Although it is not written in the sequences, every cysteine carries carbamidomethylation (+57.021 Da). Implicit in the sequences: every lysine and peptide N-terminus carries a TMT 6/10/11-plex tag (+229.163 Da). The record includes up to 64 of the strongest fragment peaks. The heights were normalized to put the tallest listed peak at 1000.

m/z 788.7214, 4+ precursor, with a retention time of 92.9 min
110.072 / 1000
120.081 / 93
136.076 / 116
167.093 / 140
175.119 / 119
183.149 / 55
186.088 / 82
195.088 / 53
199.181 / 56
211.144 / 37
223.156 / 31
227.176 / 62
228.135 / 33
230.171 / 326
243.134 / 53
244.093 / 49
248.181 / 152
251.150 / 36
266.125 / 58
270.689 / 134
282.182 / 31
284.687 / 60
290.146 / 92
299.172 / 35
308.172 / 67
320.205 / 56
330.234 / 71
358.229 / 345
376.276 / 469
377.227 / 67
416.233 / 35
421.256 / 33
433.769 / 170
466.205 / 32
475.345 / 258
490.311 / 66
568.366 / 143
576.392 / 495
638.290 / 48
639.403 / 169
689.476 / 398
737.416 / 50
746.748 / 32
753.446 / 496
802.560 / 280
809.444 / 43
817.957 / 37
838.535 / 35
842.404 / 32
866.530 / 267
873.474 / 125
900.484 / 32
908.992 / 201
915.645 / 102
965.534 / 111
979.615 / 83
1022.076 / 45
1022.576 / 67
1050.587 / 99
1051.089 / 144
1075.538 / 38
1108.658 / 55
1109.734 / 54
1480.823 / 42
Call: QPIANLLEATAEHQALLGHLLLTVK
Certainty: confident, 99%
Mods: only the fixed ones | Formula: C138[13C]8H245N35[15N]2O39 | Calculated mass: 3150.8534 Da | Cleavages seen: 20 of 24 | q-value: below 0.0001 | Precursor neutral mass: 3150.856 Da
Annotation: 376.276 (y1) | 475.345 (y2) | 576.392 (y3) | 689.476 (y4) | 802.560 (y5) | 915.645 (y6) | 1109.734 (y8) | 358.229 (b1) | 568.366 (b3) | 639.403 (b4) | 753.446 (b5) | 866.530 (b6) | 979.615 (b7) | 1108.658 (b8) | 1480.823 (b12) | 809.444 (b13²⁺) | 873.474 (b14²⁺) | 908.992 (b15²⁺) | 965.534 (b16²⁺) | 1022.076 (b17²⁺) | 1050.587 (b18²⁺) | 900.484 (b15-NH3²⁺) | 330.234 (a1) | 838.535 (a6) | 167.093 (int GH-CO) | 183.149 (int PI-CO) | 186.088 (int AN) | 195.088 (int GH) | 199.181 (int LL-CO) | 211.144 (int PI) | 223.156 (int HL-CO) | 227.176 (int LL) | 228.135 (int NL) | 243.134 (int LE) | 251.150 (int HL) | 266.125 (int HQ) | 282.182 (int PIA) | 299.172 (int IAN) | 308.172 (int LGH) | 421.256 (int LLGH) | 466.205 (int AEHQ) | 110.072 (imm H) | 230.171 (intact tag) | 1022.576 (b17²⁺ 13C) | 1051.089 (b18²⁺ 13C)

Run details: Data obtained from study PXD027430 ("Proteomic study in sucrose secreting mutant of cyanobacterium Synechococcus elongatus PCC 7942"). Organism of origin: Synechococcus elongatus PCC 7942 = FACHB-805. Sample conditions: strain: PCC 7942. enzyme=trypsin. Instrument for these spectra: Q Exactive HF.